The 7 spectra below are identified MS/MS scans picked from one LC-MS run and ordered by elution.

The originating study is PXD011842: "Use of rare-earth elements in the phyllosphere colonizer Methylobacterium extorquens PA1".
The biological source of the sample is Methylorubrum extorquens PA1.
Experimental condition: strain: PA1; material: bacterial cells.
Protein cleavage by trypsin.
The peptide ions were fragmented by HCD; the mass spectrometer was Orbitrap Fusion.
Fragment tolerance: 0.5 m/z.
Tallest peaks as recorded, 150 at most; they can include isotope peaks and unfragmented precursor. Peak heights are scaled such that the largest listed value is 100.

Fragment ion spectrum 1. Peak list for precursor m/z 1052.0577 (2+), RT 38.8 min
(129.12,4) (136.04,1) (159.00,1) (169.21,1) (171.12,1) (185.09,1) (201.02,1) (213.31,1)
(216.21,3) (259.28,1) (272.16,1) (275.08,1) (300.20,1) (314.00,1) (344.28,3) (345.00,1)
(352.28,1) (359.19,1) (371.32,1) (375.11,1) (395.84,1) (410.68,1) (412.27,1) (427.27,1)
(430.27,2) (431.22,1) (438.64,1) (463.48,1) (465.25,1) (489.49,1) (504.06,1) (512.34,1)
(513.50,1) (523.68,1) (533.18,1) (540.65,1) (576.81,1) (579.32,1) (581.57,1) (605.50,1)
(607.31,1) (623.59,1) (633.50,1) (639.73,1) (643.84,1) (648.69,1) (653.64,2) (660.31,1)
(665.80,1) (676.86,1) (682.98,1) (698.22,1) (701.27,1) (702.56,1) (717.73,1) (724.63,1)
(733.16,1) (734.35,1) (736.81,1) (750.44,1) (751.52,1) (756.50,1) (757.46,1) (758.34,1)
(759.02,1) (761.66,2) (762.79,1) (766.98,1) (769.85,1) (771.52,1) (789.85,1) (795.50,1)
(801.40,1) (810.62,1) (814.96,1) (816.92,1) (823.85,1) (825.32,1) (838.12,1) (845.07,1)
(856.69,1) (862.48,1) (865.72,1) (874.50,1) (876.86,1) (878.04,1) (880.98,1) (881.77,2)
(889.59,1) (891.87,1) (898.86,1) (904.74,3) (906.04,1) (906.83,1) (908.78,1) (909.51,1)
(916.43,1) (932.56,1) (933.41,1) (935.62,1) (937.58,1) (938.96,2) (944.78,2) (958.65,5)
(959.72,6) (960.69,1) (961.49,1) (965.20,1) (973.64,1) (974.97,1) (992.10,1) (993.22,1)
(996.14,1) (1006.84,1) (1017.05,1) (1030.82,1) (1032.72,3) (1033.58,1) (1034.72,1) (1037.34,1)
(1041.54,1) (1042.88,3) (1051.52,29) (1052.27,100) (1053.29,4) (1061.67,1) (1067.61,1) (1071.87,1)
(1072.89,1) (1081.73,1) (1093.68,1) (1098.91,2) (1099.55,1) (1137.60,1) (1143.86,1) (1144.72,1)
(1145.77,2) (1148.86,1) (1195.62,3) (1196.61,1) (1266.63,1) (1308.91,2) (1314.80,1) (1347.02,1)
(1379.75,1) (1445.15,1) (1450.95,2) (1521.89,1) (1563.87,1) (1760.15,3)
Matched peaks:
272.16 y(2)
359.19 y(3)
430.27 y(4)
660.31 y(6)
1032.72 y(10)
1195.62 y(11)
1308.91 y(12)
1379.75 y(13)
1450.95 y(14)
1563.87 y(15)
1760.15 y(17)
944.78 y(18)^2
216.21 b(2)
344.28 b(3)
540.65 b(5)
653.64 b(6)
724.63 b(7)
795.50 b(8)
908.78 b(9)
1071.87 b(10)
412.27 y(4)-H2O
1042.88 parent-H2O^2
136.04 Imm-Y
431.22 y(4) iso1
1033.58 y(10) iso1
1196.61 y(11) iso1
ID: SKKPVIAAIYGEEGTEASPR (prob. 0.99)
Molecular formula: C92H151N25O31; Mass error: +0.0 ppm; Backbone bonds with an ion: 12 of 19; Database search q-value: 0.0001

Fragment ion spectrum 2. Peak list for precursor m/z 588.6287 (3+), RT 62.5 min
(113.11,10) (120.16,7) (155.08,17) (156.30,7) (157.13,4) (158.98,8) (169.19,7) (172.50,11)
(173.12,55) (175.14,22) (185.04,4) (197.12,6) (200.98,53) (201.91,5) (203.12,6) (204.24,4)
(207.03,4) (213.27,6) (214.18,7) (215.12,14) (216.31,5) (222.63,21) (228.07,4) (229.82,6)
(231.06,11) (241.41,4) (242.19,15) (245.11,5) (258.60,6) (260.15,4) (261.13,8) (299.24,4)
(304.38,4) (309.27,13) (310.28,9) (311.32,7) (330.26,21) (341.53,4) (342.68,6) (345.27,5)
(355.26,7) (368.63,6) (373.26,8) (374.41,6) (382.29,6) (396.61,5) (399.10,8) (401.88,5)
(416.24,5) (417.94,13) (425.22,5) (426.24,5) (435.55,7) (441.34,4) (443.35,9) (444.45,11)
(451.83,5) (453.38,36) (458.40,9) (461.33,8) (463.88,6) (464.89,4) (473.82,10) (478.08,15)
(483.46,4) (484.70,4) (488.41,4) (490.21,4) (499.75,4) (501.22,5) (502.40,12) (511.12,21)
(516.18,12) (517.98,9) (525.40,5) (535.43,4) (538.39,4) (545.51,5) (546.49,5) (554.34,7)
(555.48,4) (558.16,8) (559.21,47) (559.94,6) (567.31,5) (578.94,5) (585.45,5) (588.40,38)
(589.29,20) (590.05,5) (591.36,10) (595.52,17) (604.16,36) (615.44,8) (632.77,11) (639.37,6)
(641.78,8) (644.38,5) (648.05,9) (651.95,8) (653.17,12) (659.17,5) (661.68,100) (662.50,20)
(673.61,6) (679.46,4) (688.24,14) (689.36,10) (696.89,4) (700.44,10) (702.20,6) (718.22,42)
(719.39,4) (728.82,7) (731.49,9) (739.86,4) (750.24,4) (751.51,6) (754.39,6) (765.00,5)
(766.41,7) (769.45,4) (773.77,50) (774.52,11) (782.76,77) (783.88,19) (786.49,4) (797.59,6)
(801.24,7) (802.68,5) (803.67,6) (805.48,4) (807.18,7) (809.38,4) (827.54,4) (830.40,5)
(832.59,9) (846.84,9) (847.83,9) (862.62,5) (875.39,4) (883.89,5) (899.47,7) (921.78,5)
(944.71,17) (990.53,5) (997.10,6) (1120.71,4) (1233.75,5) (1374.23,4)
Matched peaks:
175.14 y(1)
559.21 y(4)
417.94 y(6)^2
453.38 y(7)^2
511.12 y(8)^2
604.16 y(9)^2
661.68 y(10)^2
718.22 y(11)^2
782.76 y(12)^2
846.84 y(13)^2
200.98 b(2)
330.26 b(3)
443.35 b(4)
558.16 b(5)
173.12 a(2)
444.45 y(3) or y(7)-H2O^2
120.16 Imm-F
158.98 Imm-W
ID: AEEIDWDAFKDIRR (prob. 0.99)
Molecular formula: C78H118N22O25; Mass error: +0.2 ppm; Backbone bonds with an ion: 10 of 13; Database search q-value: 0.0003

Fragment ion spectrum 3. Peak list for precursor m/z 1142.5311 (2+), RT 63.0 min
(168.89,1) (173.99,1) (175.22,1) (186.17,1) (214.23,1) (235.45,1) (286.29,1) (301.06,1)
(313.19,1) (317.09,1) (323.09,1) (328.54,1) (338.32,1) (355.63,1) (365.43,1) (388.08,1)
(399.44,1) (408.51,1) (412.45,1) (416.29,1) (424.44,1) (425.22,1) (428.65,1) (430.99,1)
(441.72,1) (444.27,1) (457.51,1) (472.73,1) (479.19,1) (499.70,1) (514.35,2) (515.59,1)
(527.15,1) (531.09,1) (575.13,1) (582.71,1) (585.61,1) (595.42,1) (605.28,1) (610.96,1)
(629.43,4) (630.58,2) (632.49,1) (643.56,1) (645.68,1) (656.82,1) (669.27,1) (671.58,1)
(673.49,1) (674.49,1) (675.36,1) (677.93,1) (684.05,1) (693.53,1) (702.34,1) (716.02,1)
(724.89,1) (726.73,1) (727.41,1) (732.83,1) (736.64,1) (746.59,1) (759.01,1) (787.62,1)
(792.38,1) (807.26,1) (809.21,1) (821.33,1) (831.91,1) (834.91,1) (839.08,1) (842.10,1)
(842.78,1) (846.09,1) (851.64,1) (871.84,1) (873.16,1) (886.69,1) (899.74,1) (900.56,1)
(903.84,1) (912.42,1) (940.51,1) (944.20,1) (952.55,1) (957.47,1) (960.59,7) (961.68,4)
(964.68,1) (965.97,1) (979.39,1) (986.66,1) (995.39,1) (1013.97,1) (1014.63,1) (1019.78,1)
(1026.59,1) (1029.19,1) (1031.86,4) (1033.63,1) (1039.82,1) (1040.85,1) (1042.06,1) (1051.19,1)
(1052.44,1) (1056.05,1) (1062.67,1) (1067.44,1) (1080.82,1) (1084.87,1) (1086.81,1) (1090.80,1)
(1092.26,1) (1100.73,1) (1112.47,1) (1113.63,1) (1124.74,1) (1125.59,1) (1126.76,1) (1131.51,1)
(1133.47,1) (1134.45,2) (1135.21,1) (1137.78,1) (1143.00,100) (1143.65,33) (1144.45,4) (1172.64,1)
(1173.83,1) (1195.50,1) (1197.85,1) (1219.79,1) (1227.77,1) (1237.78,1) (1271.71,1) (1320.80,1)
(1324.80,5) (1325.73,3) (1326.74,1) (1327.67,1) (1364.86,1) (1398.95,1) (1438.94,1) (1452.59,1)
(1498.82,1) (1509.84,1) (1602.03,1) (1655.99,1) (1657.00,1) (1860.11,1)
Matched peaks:
175.22 y(1)
425.22 y(3)
960.59 y(8)
1172.64 y(10)
1398.95 y(12)
1655.99 y(15)
399.44 b(3)
514.35 b(4)
629.43 b(5)
787.62 b(7)
1112.47 b(10)
1324.80 b(12)
1860.11 b(17)
1364.86 b(13)-NH3
1134.45 parent-NH3^2
961.68 y(8) iso1
1113.63 b(10) iso1
1325.73 b(12) iso1
1657.00 y(15) iso1
ID: IREDDASVPEPDGPFAYYSR (prob. 0.90)
Molecular formula: C101H146N26O35; Mass error: +1.4 ppm; Backbone bonds with an ion: 9 of 19; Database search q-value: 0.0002

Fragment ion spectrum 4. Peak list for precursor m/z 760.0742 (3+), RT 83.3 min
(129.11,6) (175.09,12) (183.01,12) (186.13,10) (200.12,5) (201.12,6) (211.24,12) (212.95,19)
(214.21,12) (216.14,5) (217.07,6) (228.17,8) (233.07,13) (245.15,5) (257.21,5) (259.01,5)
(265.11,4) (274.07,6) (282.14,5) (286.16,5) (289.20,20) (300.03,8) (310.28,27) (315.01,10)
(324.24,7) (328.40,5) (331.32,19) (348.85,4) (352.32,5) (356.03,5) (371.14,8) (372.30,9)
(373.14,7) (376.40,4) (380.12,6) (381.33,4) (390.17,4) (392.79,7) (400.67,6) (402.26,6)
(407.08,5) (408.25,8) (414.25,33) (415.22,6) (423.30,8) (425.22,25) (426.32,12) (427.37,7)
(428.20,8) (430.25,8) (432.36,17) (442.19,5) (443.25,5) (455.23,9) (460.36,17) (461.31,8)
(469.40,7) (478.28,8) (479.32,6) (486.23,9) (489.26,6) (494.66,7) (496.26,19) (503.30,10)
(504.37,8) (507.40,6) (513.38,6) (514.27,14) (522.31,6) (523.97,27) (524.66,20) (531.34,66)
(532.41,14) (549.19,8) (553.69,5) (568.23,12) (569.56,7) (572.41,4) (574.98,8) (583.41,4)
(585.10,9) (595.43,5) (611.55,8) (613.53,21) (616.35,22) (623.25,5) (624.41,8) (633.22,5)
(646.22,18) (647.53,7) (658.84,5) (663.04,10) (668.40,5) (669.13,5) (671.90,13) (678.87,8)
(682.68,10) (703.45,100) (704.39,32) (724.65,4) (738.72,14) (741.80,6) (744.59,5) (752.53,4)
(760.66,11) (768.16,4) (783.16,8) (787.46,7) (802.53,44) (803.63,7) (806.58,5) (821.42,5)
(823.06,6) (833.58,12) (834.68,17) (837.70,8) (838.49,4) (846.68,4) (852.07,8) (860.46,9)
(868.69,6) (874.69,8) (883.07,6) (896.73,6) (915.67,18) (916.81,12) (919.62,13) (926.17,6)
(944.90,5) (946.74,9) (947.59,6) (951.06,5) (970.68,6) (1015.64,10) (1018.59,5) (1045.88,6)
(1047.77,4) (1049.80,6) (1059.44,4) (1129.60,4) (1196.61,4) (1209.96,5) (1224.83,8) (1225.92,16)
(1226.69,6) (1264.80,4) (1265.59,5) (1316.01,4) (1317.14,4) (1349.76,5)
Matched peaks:
175.09 y(1)
331.32 y(3)
460.36 y(4)
703.45 y(7)
802.53 y(8)
915.67 y(9)
1224.83 y(12)
874.69 y(18)^2
432.36 b(4)
531.34 b(5)
1264.80 b(13)
682.68 b(14)^2
514.27 b(5)-NH3
503.30 a(5)
414.25 b(4)-H2O or b(9)^2
532.41 b(5) iso1
704.39 y(7) iso1
803.63 y(8) iso1
916.81 y(9) iso1
ID: SETNVPAGAQVPLVLVGADEGVR (prob. 0.99)
Molecular formula: C98H164N28O34; Mass error: +1.9 ppm; Backbone bonds with an ion: 10 of 22; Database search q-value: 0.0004

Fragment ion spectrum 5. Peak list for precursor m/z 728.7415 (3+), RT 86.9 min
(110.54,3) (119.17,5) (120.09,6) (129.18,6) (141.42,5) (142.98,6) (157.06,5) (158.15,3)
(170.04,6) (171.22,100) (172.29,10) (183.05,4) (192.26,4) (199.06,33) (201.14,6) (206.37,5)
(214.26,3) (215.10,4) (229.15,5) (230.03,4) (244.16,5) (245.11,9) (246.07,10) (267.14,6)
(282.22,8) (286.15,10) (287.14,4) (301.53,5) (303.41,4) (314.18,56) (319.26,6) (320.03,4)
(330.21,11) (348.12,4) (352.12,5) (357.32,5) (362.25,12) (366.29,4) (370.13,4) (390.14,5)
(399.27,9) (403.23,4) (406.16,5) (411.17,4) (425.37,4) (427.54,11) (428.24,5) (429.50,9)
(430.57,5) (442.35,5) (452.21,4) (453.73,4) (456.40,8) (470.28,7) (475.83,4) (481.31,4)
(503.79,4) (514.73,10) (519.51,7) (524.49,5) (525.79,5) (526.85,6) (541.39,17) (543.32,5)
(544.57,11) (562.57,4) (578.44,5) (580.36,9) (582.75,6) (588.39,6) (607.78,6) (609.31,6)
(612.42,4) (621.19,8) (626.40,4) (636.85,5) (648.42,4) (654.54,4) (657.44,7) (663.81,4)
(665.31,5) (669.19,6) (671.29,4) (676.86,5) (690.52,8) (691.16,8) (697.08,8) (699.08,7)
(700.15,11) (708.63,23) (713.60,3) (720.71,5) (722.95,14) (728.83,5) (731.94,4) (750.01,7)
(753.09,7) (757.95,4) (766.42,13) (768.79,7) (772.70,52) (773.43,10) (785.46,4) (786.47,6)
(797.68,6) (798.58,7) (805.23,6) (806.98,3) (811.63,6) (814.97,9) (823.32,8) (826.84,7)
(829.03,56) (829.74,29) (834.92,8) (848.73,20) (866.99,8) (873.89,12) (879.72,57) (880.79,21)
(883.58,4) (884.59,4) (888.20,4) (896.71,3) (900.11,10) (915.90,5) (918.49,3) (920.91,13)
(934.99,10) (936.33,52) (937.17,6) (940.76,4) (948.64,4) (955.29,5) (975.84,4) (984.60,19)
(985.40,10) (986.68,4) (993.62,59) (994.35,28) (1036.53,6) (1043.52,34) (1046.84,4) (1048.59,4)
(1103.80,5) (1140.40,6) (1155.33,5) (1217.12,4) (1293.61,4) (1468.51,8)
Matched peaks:
246.07 y(2)
580.36 y(9)^2
708.63 y(12)^2
772.70 y(13)^2
829.03 y(14)^2
879.72 y(15)^2
936.33 y(16)^2
993.62 y(17)^2
1043.52 y(18)^2
199.06 b(2)
314.18 b(3)
984.60 y(17)-H2O^2
171.22 a(2)
286.15 a(3)
399.27 a(4)
722.95 parent-H2O^3
ID: VVDLTLQGQALERELC[Carbamidomethyl]LVK (prob. 0.99)
Molecular formula: C95H166N26O30S; Mass error: +2.0 ppm; Backbone bonds with an ion: 9 of 18; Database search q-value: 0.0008

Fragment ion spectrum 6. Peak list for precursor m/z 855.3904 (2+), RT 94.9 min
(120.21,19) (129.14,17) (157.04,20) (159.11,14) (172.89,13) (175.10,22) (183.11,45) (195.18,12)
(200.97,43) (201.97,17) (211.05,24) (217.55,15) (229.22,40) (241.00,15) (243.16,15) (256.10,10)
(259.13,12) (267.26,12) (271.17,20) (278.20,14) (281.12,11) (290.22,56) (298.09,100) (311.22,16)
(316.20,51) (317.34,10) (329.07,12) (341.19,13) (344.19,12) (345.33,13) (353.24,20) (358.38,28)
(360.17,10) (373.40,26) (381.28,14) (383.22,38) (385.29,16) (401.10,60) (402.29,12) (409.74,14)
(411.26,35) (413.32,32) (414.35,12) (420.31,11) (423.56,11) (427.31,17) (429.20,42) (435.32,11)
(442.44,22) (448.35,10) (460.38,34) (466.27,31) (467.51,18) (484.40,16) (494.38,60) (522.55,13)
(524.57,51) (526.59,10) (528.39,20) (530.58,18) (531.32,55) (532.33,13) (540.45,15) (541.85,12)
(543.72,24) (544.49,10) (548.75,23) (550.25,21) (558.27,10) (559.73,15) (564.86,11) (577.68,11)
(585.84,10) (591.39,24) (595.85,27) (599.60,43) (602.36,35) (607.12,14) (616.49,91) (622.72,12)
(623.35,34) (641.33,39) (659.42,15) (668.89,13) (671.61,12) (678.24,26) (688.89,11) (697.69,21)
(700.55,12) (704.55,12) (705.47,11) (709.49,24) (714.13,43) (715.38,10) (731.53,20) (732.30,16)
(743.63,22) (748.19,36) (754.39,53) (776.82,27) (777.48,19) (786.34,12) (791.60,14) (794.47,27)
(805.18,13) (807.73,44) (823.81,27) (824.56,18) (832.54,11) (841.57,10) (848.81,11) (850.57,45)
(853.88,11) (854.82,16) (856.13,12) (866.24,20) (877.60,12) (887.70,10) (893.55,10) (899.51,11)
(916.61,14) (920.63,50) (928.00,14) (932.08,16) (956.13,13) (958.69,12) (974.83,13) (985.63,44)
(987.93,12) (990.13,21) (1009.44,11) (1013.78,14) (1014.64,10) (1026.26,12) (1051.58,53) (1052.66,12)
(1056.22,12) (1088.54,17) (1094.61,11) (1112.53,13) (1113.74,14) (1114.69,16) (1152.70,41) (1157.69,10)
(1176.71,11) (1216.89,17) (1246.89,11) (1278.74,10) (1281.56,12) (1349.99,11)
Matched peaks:
175.10 y(1)
290.22 y(2)
460.38 y(4)
531.32 y(5)
678.24 y(6)
807.73 y(7)
920.63 y(8)
1051.58 y(9)
1152.70 y(10)
1281.56 y(11)
200.97 b(2)
316.20 b(3)
429.20 b(4)
558.27 b(5)
659.42 b(6)
183.11 b(2)-H2O
298.09 b(3)-H2O
411.26 b(4)-H2O
641.33 b(6)-H2O or y(11)^2
532.33 y(5) iso1
1052.66 y(9) iso1
ID: EADIETMLEM[Oxidation]AGLDR (prob. 0.99)
Molecular formula: C69H116N18O28S2; Mass error: +0.9 ppm; Backbone bonds with an ion: 12 of 14; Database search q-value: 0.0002

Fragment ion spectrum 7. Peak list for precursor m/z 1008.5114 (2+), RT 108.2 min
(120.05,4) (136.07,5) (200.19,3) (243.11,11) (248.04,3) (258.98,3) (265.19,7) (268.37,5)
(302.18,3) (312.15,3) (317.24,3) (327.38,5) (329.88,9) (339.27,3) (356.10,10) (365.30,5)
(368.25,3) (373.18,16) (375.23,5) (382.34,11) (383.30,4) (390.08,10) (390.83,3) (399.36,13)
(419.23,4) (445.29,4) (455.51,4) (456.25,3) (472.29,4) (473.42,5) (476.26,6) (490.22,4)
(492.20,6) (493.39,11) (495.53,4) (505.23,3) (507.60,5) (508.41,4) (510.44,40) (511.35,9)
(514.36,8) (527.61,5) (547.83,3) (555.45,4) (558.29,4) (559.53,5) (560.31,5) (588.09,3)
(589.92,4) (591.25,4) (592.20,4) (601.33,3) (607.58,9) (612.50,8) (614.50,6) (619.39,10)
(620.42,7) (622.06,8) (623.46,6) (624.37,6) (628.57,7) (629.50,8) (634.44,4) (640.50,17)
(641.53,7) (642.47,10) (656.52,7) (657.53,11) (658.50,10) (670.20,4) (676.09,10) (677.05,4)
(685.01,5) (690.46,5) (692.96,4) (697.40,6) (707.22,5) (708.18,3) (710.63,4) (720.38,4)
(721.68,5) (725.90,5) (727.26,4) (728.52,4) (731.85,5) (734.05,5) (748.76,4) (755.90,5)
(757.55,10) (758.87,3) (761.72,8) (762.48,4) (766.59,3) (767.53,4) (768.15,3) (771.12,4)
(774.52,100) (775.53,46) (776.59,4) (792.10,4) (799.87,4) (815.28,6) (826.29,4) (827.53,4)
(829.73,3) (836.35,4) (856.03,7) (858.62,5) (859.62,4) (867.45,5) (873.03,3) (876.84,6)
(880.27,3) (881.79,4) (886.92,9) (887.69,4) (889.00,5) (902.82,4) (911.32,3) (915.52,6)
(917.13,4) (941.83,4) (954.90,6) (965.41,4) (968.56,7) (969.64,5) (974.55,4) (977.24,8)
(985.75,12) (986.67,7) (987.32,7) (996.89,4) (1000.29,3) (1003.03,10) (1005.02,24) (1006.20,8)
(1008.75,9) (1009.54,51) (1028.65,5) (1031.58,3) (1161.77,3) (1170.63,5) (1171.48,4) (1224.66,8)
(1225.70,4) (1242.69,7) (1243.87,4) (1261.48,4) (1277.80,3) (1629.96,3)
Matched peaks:
265.19 y(2)
774.52 y(7)
974.55 y(9)
1031.58 y(10)
373.18 b(4)
472.29 b(5)
619.39 b(6)
676.09 b(7)
985.75 b(10)
1242.69 b(13)
757.55 y(7)-NH3
601.33 b(6)-H2O
1224.66 b(13)-H2O
591.25 a(6)
677.05 b(7) iso1
775.53 y(7) iso1
986.67 b(10) iso1
ID: AGEDVM[Oxidation]GPIVGSIPGLNQFV (prob. 0.99)
Molecular formula: C89H142N22O29S; Mass error: +2.4 ppm; Backbone bonds with an ion: 8 of 19; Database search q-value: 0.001